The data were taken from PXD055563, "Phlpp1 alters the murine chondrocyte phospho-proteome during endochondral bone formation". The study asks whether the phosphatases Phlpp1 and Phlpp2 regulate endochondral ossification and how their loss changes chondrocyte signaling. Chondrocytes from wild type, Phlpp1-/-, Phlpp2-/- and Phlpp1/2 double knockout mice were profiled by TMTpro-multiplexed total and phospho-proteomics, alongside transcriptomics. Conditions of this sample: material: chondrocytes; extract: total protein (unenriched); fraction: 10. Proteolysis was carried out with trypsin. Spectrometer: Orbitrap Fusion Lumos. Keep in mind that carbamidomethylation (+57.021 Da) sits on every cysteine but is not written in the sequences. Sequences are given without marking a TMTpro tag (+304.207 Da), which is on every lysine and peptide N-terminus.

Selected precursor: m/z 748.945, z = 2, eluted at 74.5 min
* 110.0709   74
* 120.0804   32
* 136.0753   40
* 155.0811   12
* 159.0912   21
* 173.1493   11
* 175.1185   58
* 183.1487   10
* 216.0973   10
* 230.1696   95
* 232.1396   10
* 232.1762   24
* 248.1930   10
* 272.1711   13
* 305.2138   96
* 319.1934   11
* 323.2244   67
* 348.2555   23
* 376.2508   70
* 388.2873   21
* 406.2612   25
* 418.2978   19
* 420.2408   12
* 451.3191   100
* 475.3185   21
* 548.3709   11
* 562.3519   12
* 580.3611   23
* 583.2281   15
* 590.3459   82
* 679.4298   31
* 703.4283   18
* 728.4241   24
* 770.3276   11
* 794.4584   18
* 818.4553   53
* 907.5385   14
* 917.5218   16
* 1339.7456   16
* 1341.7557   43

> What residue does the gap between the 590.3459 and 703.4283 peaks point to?
Between the peaks lies a gap of 113.0824, matching leucine or isoleucine (L/I), for which the residue mass is 113.0841.

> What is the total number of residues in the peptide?
Number of residues: 8.

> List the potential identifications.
{"AVDIDVEK": "99%"}

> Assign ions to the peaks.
[(305.2138, "cleaved tag"), (348.2555, "a1"), (376.2508, "b1"), (451.3191, "y1"), (475.3185, "b2"), (562.3519, "a3"), (580.3611, "y2"), (590.3459, "b3"), (679.4298, "y3"), (703.4283, "b4"), (794.4584, "y4"), (818.4553, "b5"), (907.5385, "y5"), (917.5218, "b6")]

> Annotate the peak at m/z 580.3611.
The ion observed at m/z 580.3611 is y2. It represents the last 2 residues (EK), charge 1+.

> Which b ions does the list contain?
b1, b2, b3, b4, b5 and b6.

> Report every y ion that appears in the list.
y1, y2, y3, y4 and y5.